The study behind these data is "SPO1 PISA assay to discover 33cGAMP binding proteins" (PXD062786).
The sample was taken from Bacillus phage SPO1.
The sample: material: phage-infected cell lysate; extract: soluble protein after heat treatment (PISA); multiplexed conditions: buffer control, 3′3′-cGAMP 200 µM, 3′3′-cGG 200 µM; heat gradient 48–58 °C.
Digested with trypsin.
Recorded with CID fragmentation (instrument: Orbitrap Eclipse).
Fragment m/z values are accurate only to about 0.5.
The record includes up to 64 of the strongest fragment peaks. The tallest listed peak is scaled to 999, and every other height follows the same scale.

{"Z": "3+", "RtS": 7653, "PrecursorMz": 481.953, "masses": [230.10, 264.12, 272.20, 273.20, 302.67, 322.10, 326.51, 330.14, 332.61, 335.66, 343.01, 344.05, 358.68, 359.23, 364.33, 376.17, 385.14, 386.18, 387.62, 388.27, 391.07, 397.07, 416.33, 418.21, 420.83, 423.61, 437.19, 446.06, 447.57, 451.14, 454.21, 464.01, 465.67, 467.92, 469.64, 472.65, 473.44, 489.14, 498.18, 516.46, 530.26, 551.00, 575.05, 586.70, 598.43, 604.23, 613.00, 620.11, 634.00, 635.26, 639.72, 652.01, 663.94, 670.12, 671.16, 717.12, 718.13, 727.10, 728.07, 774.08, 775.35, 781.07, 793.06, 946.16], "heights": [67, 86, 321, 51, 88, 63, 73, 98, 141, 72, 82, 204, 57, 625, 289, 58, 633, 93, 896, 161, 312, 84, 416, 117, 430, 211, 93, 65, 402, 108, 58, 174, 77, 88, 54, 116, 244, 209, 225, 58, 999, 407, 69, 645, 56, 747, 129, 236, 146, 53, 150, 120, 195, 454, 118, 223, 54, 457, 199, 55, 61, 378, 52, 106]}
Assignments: {"272.20": "y2+", "385.14": "y3+", "498.18": "y4+", "670.12": "y6+", "335.66": "y6++", "727.10": "y7+", "364.33": "y7++", "420.83": "y8++", "376.17": "b1+", "604.23": "b3+", "717.12": "b4+", "387.62": "b5++", "416.33": "b6++", "530.26": "b8++", "586.70": "b9++", "635.26": "b10++", "326.51": "y6-H2O++", "386.18": "y3+ isotope", "671.16": "y6+ isotope", "718.13": "b4+ isotope", "728.07": "y7+ isotope"}
Suggested sequence: (tmtpro)-AVEIGGDIIPR
Estimated confidence: 0.99
Lower-ranked matches: -
Mods: a TMTpro tag on the N-terminus
Elemental formula: C58[13C]7H111N15[15N]2O19
Theoretical neutral mass: 1442.8418 Da